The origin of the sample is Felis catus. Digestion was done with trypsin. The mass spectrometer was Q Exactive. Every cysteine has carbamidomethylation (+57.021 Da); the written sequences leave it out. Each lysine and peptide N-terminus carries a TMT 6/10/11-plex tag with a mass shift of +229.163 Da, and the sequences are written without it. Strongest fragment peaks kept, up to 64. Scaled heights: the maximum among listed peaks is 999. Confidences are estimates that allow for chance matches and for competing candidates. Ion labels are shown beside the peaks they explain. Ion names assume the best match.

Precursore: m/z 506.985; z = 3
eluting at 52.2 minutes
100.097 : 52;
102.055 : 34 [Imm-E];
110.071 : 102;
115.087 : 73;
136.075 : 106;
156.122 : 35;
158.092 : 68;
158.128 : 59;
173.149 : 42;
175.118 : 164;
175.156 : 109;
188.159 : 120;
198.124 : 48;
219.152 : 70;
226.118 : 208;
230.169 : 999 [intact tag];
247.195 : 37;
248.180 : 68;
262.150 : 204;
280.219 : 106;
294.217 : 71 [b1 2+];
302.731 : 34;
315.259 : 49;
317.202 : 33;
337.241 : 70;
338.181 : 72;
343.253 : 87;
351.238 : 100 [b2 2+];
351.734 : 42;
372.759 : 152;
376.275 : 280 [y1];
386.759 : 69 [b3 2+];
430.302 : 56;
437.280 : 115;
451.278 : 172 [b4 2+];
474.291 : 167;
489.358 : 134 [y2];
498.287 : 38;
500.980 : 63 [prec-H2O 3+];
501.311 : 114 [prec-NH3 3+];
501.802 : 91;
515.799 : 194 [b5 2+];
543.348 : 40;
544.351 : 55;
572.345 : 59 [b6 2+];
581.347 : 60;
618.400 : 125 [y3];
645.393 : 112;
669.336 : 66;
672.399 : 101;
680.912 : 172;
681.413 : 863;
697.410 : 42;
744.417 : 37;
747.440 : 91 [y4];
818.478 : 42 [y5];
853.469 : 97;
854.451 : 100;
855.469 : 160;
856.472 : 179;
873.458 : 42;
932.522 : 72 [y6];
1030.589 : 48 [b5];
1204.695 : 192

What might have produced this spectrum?
KNAEELK
Confidence: 0.99

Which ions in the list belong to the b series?
b1, b2, b3, b4, b5 and b6.

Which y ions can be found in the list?
y1, y2, y3, y4, y5 and y6.

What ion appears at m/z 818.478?
m/z 818.478 corresponds to y5, i.e. the last 5 residues (AEELK), charge 1+.